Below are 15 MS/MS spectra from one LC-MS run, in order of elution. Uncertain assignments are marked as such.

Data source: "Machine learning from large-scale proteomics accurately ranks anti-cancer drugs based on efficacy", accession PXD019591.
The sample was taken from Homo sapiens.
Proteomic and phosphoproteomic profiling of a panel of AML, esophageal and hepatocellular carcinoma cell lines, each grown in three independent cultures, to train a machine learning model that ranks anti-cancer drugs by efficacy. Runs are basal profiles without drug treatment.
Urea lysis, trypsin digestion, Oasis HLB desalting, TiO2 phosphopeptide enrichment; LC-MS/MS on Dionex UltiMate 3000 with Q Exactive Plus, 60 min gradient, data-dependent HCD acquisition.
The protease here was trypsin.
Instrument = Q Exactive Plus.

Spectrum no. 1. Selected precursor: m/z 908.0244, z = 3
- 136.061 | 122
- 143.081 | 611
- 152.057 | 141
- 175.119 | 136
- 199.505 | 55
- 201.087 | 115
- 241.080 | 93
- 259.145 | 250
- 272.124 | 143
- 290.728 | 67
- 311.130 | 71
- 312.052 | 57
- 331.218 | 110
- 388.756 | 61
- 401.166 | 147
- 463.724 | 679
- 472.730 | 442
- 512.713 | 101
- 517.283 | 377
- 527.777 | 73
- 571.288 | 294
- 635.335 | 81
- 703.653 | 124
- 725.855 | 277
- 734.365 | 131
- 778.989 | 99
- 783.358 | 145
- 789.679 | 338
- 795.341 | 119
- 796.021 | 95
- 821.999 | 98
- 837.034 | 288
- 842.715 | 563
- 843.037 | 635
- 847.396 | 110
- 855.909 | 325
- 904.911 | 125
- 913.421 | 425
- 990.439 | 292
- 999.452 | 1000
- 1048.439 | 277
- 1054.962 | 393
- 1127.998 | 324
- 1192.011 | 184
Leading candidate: AAEEQGDDQDS(+79.97)EKS(+79.97)KPAGSDGERR (60%); else AAEEQGDDQDS(+79.97)EKSKPAGS(+79.97)DGERR (40%)
Localization is not certain.
Protein match: Heterogeneous nuclear ribonucleoprotein U-like protein 2 (HNRNPUL2, Q1KMD3)
Peak identities, assuming the first:
ion	m/z
y1	175.119
y2	331.218
y4	517.283
y4^2	259.145
y8	847.396
y9^2	472.730
b2	143.081
b3	272.124
b4	401.166
y9-18^2	463.724
y10-18^2	527.777
y11-98^2	571.288
y12-98^2	635.335
y14-98^2	783.358
y19-98^2	1048.439

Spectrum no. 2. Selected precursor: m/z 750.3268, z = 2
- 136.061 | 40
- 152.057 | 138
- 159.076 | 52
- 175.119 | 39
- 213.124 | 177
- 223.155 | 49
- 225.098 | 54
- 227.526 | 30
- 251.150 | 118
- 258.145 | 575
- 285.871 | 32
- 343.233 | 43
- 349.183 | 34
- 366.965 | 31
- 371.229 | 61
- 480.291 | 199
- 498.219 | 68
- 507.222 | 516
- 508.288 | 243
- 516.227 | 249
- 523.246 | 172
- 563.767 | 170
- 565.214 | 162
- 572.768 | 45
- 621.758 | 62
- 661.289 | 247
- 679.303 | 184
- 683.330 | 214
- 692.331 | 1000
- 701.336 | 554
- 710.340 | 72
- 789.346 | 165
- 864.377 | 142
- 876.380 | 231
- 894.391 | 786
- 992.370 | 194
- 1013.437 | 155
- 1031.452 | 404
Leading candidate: SAVLHSQSS(+79.97)SSSSR (55%); else SAVLHSQS(+79.97)SSSSSR (30%); else SAVLHS(+79.97)QSSSSSSR (5%)
Localization is not certain.
Protein match: Chromodomain-helicase-DNA-binding protein 1-like (CHD1L, Q86WJ1)
Peak identities, assuming the first:
ion	m/z
y1	175.119
y3	349.183
y5	523.246
y9	992.370
y10^2	565.214
y11^2	621.758
b2	159.076
b3	258.145
b4	371.229
b5	508.288
y7-98	679.303
y9-98	894.391
y10-98	1031.452
y10-98^2	516.227
y11-98^2	572.768
a4	343.233
a5	480.291
precursor-98^2	701.336
int(LH-28)	223.155
int(HS)	225.098
int(LH)	251.150

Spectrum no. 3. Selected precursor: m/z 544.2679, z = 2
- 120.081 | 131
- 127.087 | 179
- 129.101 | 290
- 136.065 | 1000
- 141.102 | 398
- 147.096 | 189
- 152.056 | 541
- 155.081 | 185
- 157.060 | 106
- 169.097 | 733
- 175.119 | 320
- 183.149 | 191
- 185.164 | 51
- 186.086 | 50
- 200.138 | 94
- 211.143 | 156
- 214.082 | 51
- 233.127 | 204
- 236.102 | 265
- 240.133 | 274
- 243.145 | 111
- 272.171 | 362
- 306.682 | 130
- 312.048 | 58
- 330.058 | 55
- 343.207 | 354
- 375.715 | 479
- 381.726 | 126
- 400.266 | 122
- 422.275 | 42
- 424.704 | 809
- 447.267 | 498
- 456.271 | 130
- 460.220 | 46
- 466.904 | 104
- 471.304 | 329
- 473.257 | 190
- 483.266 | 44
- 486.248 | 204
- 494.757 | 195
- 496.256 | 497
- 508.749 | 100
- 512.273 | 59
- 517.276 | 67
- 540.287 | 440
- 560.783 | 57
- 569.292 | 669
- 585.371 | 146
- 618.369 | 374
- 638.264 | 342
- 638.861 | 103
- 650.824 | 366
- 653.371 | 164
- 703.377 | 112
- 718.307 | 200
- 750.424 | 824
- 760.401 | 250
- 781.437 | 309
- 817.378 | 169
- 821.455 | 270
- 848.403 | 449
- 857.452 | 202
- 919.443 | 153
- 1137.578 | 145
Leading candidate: APAPLGAS(+79.97)PAR (99%)
Calculated mass: 1086.5223 Da
Protein match: Zinc finger protein ZXDC (ZXDC, Q2QGD7)
Peak identities:
ion	m/z
y1	175.119
y3	343.207
y6	638.264
y8	848.403
y8^2	424.704
y9	919.443
y9^2	460.220
y10^2	508.749
b2	169.097
b3	240.133
y5-98	483.266
y6-98	540.287
y7-98	653.371
y8-98	750.424
y8-98^2	375.715
y9-98	821.455
a2	141.102

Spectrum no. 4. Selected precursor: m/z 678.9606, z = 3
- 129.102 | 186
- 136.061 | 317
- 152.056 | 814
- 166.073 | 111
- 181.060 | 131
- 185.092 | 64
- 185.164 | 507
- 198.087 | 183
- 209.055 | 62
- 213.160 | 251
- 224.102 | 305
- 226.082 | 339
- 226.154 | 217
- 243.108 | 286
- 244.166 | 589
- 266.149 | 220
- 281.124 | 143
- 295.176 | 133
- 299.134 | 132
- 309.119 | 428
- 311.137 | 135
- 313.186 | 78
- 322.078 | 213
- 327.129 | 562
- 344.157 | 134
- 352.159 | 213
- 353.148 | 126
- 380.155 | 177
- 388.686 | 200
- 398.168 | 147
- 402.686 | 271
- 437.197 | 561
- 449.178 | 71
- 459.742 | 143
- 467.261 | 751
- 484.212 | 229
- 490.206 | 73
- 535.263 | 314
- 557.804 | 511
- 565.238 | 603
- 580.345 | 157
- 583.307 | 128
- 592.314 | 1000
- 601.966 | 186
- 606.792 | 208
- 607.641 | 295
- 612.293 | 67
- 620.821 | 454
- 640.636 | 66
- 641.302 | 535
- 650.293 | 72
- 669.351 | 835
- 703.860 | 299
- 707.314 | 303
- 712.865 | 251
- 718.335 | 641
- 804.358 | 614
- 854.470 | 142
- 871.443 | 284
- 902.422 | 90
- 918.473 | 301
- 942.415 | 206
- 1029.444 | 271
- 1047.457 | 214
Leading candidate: QNTASPGS(+79.97)PVNSHLPGS(+79.97)PK (95%)
Calculated mass: 2033.8609 Da
Protein match: PH and SEC7 domain-containing protein 4 (PSD4, Q8NDX1)
Peak identities:
ion	m/z
y2	244.166
y5	565.238
y11^2	606.792
b2	243.108
b3	344.157
y1-18	129.102
y2-18	226.154
y3-98	313.186
y5-98	467.261
y6-98	580.345
y9-98	918.473
y9-98^2	459.742
y11-98^2	557.804
y12-98^2	641.302
y14-98^2	718.335
b2-17	226.082
b3-17	327.129
b4-17	398.168
b5-18	484.212
int(PGS(+79.97))	322.078
int(PVNSH)	535.263

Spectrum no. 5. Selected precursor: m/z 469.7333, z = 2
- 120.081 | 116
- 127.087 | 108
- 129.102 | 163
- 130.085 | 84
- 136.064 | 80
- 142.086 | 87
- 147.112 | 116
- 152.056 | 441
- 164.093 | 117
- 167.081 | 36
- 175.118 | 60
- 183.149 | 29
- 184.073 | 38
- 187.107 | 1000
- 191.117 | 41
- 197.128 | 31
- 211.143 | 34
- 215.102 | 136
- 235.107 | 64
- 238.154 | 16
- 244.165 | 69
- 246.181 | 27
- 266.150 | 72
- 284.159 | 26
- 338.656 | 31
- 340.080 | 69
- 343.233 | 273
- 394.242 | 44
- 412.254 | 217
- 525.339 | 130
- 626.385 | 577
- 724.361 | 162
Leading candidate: DVTLS(+79.97)PVK (98%)
Calculated mass: 937.4522 Da
Protein match: Biorientation of chromosomes in cell division protein 1-like 1 (BOD1L1, Q8NFC6)
Peak identities:
ion	m/z
y1	147.112
y2	246.181
y3	343.233
y6	724.361
b2	215.102
y1-18	129.102
y1-17	130.085
y4-98	412.254
y5-98	525.339
y6-98	626.385
a2	187.107
int(PV)	197.128

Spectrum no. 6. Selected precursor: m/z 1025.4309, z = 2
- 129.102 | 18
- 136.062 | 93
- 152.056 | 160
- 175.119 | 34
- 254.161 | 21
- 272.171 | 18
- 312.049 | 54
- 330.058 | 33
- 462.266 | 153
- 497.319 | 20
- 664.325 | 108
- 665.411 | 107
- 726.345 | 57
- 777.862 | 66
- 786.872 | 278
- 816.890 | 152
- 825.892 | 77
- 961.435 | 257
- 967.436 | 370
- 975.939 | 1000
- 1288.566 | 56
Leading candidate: YSEPRPWS(+79.97)STDSDSSLR (65%); else YSEPRPWSS(+79.97)TDSDSSLR (10%); else YSEPRPWSST(+79.97)DSDSSLR (5%); else anything else (20%)
Localization is not certain.
Protein match: R3H domain-containing protein 1 (R3HDM1, Q15032)
Peak identities, assuming the first:
ion	m/z
y1	175.119
y4	462.266
y6	664.325
y9	967.436
y14-98^2	786.872
b11-98	1288.566

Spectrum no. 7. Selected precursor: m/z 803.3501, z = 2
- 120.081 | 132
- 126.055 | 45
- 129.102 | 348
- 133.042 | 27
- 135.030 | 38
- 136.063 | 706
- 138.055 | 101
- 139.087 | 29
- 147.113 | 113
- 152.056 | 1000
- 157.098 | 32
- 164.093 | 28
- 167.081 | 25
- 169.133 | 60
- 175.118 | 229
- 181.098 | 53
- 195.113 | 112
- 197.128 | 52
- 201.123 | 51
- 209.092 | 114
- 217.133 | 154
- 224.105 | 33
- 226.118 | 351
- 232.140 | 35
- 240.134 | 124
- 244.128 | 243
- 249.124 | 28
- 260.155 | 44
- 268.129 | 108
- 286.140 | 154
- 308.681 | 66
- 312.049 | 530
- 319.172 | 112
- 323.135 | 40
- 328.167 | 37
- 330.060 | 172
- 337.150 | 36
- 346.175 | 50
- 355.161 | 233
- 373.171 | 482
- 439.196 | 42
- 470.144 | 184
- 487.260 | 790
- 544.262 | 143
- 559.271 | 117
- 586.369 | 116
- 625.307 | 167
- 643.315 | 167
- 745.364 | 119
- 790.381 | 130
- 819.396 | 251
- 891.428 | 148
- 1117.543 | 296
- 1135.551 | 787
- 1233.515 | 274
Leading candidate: DKEPFTFSS(+79.97)PASGR (80%); else DKEPFTFS(+79.97)SPASGR (20%)
Localization is not certain.
Protein match: Transcription initiation factor TFIID subunit 2 (TAF2, Q6P1X5)
Peak identities, assuming the first:
ion	m/z
y1	175.118
y2	232.140
y3	319.172
y5	487.260
y11	1233.515
b2	244.128
b3	373.171
y7-98	643.315
y8-98	790.381
y9-98	891.428
y11-98	1135.551
b2-18	226.118
b3-18	355.161
int(FT)	249.124
int(PFT-18)	328.167
int(PFT)	346.175
immonium F	120.081

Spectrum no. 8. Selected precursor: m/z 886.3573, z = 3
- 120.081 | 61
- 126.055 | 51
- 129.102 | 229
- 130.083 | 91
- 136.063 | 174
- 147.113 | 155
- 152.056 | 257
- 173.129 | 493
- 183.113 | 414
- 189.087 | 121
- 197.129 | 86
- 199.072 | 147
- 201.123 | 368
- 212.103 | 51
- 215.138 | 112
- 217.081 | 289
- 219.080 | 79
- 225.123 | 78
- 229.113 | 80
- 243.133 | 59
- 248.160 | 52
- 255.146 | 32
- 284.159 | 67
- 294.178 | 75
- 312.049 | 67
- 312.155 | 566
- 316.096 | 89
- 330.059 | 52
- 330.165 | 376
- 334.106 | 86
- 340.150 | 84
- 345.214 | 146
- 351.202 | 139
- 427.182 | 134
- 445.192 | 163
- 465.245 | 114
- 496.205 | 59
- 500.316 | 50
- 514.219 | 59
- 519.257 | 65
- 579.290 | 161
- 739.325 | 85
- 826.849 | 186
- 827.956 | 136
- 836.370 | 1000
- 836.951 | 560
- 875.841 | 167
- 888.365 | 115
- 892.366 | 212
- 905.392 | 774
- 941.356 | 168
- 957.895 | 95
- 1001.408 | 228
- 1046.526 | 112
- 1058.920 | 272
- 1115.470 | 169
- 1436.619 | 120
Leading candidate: ISELDSMMSESDNSKS(+79.97)PC(+57.02)NNGFK (95%)
Calculated mass: 2656.0492 Da
Protein match: ORC ubiquitin ligase 1 (OBI1, Q5W0B1)
Peak identities:
ion	m/z
y1	147.113
y2	294.178
y3	351.202
y4	465.245
y5	579.290
y6	739.325
y7	836.370
y15^2	875.841
y16^2	941.356
b2	201.123
b3	330.165
y1-18	129.102
y8-98	905.392
y13-98	1436.619
y15-98^2	826.849
y16-98^2	892.366
y17-98^2	957.895
y18-98^2	1001.408
y19-98^2	1058.920
y20-98^2	1115.470
b2-18	183.113
b3-18	312.155
a2	173.129
int(SE-28)	189.087
int(SE-18)	199.072
int(EL-28)	215.138
int(SE)	217.081
int(SM)	219.080
int(EL-18)	225.123
int(EL)	243.133
int(DSM-18)	316.096
int(DSM)	334.106
int(SELD)	445.192
immonium F	120.081

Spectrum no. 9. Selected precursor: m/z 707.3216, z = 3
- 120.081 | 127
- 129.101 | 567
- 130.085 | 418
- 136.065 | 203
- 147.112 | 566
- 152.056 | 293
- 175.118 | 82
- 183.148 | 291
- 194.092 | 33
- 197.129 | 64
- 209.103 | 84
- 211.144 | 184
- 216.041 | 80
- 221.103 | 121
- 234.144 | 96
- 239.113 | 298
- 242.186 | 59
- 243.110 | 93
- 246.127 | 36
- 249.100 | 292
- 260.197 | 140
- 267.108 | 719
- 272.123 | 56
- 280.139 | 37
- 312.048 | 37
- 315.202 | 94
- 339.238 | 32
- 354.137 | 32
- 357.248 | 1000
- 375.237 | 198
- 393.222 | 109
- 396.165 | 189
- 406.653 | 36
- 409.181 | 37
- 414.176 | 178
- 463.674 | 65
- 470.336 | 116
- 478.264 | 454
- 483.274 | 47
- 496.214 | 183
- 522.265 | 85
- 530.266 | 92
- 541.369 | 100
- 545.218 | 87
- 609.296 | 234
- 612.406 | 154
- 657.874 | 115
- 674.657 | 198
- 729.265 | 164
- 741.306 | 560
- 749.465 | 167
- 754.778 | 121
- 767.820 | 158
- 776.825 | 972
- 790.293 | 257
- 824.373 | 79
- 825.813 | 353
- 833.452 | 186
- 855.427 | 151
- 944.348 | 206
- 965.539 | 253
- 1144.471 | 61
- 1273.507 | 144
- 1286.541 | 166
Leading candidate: HEFMS(+79.97)DTNLSEHAAIPLK (60%); else HEFMSDT(+79.97)NLSEHAAIPLK (35%)
Localization is not certain.
Protein match: Dedicator of cytokinesis protein 2 (DOCK2, Q92608)
Peak identities, assuming the first:
ion	m/z
y1	147.112
y2	260.197
y3	357.248
y4	470.336
y5	541.369
y6	612.406
y7	749.465
y7^2	375.237
y9	965.539
y9^2	483.274
b2	267.108
b3	414.176
b4	545.218
b12^2	754.778
b13^2	790.293
b14^2	825.813
y1-18	129.101
y1-17	130.085
y2-18	242.186
y3-18	339.238
b2-18	249.100
b3-18	396.165
b6-98	729.265
b8-98	944.348
b10-98	1144.471
b11-98	1273.507
b13-98^2	741.306
b14-98^2	776.825
a2	239.113
precursor-98^3	674.657
int(IP-28)	183.148
int(HA)	209.103
int(IP)	211.144
int(HAA)	280.139
int(SEH)	354.137
int(HAAI)	393.222
int(EHAA)	409.181
immonium F	120.081

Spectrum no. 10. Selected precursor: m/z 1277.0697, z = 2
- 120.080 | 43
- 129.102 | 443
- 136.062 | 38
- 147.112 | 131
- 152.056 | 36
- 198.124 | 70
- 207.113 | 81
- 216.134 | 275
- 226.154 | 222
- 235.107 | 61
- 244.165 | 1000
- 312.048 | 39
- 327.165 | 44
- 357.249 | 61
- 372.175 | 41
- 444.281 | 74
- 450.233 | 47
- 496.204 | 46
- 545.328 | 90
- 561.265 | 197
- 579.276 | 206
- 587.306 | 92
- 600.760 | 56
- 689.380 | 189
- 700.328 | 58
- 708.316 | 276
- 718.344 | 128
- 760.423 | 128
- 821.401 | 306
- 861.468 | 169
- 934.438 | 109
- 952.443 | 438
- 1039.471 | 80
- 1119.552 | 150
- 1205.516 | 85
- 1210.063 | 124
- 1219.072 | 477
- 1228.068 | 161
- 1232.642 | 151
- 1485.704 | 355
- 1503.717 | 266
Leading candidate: SFSKEELMSS(+79.97)DLEETAGSTSIPK (95%); else SFSKEELMS(+79.97)SDLEETAGSTSIPK (5%)
Localization is not certain.
Calculated mass: 2552.1241 Da
Protein match: Nucleolar protein 56 (NOP56, O00567)
Peak identities, assuming the first:
ion	m/z
y1	147.112
y2	244.165
y3	357.249
y4	444.281
y5	545.328
y7	689.380
y8	760.423
y9	861.468
y11	1119.552
y12	1232.642
b2	235.107
b4	450.233
b5	579.276
b6	708.316
b7	821.401
b8	952.443
b9	1039.471
y1-18	129.102
y2-18	226.154
y15-98	1503.717
b5-18	561.265
b8-18	934.438
a2	207.113
precursor-98^2	1228.068
int(SK-18)	198.124
int(SK)	216.134
int(EEL)	372.175
immonium F	120.080

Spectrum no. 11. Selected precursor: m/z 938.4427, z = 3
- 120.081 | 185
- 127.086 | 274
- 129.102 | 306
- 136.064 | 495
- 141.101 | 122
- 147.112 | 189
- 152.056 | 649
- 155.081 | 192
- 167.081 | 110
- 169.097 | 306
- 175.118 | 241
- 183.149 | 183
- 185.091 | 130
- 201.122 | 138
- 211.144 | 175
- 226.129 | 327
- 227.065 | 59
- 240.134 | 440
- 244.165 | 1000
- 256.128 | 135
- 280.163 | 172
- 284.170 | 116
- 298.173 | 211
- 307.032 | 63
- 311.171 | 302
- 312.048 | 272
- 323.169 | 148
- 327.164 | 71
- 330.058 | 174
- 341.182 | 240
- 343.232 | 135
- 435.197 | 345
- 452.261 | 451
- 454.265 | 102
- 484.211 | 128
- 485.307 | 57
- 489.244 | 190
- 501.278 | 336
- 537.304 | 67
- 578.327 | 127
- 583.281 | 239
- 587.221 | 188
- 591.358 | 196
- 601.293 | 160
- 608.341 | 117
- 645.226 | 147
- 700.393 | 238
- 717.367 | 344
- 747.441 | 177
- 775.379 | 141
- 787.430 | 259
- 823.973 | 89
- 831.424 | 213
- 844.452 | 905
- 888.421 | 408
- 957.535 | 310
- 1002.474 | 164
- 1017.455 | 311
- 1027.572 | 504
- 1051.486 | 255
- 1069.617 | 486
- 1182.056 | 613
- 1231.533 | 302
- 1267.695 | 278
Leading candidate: TENGTC(+57.02)PSPPQPLS(+79.97)PAAALGSGSAAAVPK (35%); else T(+79.97)ENGTC(+57.02)PSPPQPLSPAAALGSGSAAAVPK (30%); else TENGTC(+57.02)PS(+79.97)PPQPLSPAAALGSGSAAAVPK (15%); else TENGT(+79.97)C(+57.02)PSPPQPLSPAAALGSGSAAAVPK (10%)
Localization is not certain.
Protein match: Forkhead box protein C1 (FOXC1, Q12948)
Peak identities, assuming the first:
ion	m/z
y1	147.112
y2	244.165
y3	343.232
y5	485.307
y8	700.393
y9	787.430
y10	844.452
y11	957.535
y15	1267.695
y1-18	129.102
b6-18	645.226
int(PAA)	240.134
int(PAAA)	311.171
int(PPQ)	323.169

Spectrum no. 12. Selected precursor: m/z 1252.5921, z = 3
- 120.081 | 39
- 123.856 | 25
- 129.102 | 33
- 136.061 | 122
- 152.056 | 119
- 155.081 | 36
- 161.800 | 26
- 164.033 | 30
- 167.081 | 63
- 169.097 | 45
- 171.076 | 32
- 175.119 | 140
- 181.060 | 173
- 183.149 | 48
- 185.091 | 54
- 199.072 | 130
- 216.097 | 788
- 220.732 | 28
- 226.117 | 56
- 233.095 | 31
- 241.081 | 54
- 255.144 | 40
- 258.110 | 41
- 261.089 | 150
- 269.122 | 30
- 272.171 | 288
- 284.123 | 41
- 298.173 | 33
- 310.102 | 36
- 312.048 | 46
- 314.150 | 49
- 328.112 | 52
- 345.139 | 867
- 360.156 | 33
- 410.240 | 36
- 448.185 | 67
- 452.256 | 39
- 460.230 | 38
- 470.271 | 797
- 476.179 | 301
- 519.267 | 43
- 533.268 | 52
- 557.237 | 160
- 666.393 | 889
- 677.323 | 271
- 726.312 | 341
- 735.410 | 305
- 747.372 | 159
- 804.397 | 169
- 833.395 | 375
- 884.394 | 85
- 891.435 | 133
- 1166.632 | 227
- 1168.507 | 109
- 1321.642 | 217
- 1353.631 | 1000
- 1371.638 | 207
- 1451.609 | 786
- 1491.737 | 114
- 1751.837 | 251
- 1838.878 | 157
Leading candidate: SQEMVTGGILGPGNHLLDSPSLTPGEYGDS(+79.97)PVPTPR (90%)
Calculated mass: 3754.7550 Da
Protein match: Chromodomain-helicase-DNA-binding protein 8 (CHD8, Q9HCK8)
Peak identities:
ion	m/z
y1	175.119
y2	272.171
y4	470.271
y6	666.393
y7	833.395
y10	1168.507
y13	1451.609
y13^2	726.312
b2	216.097
b3	345.139
b4	476.179
y2-17	255.144
y4-18	452.256
y7-98	735.410
y13-98	1353.631
y13-98^2	677.323
y18-98	1838.878
y26-98^2	1321.642
y30-98^2	1491.737
b2-17	199.072
b3-17	328.112
b5-18	557.237
a4	448.185
int(GP)	155.081
int(SP-18)	167.081
int(SP)	185.091
int(EM-28)	233.095
int(QE)	258.110
int(EM)	261.089
int(PGN)	269.122
int(PGE)	284.123
int(PSL)	298.173
int(EMV)	360.156
int(PGNHL)	519.267

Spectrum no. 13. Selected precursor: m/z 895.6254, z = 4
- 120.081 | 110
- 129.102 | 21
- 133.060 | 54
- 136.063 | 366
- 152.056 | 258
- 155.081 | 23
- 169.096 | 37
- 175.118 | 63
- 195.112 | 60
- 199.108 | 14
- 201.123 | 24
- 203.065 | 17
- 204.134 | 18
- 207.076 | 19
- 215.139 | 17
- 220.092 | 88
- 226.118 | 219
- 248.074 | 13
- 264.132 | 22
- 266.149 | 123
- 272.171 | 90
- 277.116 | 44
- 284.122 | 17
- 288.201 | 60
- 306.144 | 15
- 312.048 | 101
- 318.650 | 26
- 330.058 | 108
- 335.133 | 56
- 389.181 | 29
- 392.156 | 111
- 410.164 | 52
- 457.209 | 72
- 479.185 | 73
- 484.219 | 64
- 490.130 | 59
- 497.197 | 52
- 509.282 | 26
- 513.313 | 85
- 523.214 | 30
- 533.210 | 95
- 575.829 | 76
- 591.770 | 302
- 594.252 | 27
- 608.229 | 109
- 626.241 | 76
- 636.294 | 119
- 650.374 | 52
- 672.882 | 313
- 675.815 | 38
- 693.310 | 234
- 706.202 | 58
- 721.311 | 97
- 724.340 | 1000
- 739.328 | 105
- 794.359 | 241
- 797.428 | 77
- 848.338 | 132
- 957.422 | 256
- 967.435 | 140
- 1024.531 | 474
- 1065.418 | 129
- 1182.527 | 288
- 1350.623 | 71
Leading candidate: QASTGSELC(+57.02)S(+79.97)PSPGSGSFGEEPPAPQYTGPFC(+57.02)GR (20%); else QASTGSELC(+57.02)SPS(+79.97)PGSGSFGEEPPAPQYTGPFC(+57.02)GR (15%); else QASTGS(+79.97)ELC(+57.02)SPSPGSGSFGEEPPAPQYTGPFC(+57.02)GR (10%); else QAS(+79.97)TGSELC(+57.02)SPSPGSGSFGEEPPAPQYTGPFC(+57.02)GR (5%); else anything else (50%)
Localization is not certain.
Peak identities, assuming the first:
ion	m/z
y1	175.118
y5	636.294
y5^2	318.650
y6	693.310
y7	794.359
y8	957.422
y10	1182.527
y10^2	591.770
y12	1350.623
y12^2	675.815
y13^2	724.340
int(PPA)	266.149
int(PQY)	389.181
immonium F	120.081

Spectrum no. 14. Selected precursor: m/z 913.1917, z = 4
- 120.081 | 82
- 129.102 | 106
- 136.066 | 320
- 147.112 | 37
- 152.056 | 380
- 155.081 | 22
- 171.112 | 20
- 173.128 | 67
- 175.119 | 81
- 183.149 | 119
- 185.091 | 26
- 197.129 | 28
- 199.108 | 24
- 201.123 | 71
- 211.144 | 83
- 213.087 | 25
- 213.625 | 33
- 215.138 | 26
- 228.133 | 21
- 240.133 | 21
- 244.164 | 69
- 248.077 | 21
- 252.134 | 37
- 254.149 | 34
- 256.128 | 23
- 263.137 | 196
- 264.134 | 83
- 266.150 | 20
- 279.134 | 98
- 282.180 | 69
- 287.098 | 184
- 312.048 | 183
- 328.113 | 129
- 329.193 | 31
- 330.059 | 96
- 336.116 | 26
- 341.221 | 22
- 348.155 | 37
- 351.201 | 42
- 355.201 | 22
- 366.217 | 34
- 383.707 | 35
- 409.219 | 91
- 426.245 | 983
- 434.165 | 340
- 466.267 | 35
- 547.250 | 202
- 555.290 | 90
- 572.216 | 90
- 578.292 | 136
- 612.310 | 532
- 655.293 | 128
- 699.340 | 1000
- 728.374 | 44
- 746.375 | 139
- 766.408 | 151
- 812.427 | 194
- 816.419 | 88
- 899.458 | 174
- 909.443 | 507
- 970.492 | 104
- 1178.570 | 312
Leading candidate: VAS(+79.97)PPSGPAYPDDVLDYGLKPYSPLASLSGEPPGR (55%); else VASPPS(+79.97)GPAYPDDVLDYGLKPYSPLASLSGEPPGR (30%); else anything else (15%)
Localization is not certain.
Peak identities, assuming the first:
ion	m/z
y1	175.119
y3	329.193
y4	426.245
y4^2	213.625
y5	555.290
y6	612.310
y7	699.340
y8	812.427
y9	899.458
y10	970.492
b2	171.112
y4-17	409.219
b3-98	240.133
b7-98	578.292
b9-98	746.375
b10-98	909.443
int(GP)	155.081
int(SL-28)	173.128
int(PL-28)	183.149
int(PS)	185.091
int(SL)	201.123
int(PL)	211.144
int(PD)	213.087
int(PPG)	252.134
int(PLA)	282.180
int(PDD)	328.113
int(DYG)	336.116
int(PYS)	348.155
int(PDDVLD)	655.293

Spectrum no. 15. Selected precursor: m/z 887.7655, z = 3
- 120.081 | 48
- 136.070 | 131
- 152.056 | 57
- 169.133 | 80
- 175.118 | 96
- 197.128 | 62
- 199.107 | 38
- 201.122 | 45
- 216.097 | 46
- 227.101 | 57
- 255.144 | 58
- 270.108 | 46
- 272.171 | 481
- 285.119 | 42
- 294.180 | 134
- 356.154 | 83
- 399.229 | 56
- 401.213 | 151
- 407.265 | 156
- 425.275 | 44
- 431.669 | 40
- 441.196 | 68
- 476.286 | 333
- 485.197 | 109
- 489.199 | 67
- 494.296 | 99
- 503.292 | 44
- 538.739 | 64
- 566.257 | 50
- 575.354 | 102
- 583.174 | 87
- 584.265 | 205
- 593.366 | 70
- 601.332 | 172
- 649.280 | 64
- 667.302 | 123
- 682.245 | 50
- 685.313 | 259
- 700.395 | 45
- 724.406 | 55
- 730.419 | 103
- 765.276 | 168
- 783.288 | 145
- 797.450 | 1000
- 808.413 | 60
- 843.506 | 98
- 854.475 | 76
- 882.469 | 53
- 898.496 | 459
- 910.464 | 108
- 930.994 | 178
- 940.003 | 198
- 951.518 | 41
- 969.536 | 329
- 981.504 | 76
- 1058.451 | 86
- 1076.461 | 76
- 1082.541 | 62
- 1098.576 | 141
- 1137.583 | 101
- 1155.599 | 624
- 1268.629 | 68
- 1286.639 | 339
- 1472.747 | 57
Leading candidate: TNS(+79.97)AEVTPPVLSVMGEATPVSIEPR (95%)
Calculated mass: 2660.2768 Da
Protein match: Mitotic deacetylase-associated SANT domain protein (MIDEAS, Q6PJG2)
Peak identities:
ion	m/z
y1	175.118
y2	272.171
y3	401.213
y5	601.332
y6	700.395
y7	797.450
y7^2	399.229
y8	898.496
y9	969.536
y10	1098.576
y11	1155.599
y12	1286.639
y14	1472.747
y18^2	940.003
b2	216.097
b5	583.174
b6	682.245
b7	783.288
b10	1076.461
y2-17	255.144
y9-18	951.518
y11-18	1137.583
y12-18	1268.629
y17-18^2	882.469
y18-18^2	930.994
b3-98	285.119
b4-98	356.154
b5-98	485.197
b6-98	584.265
b7-98	685.313
b7-18	765.276
b10-18	1058.451
int(PV-28)	169.133
int(PV)	197.128
int(TP)	199.107
int(VT)	201.122
int(EP)	227.101
int(PPV)	294.180
int(PPVL)	407.265
int(PPVLS)	494.296
int(PPVLSV)	593.366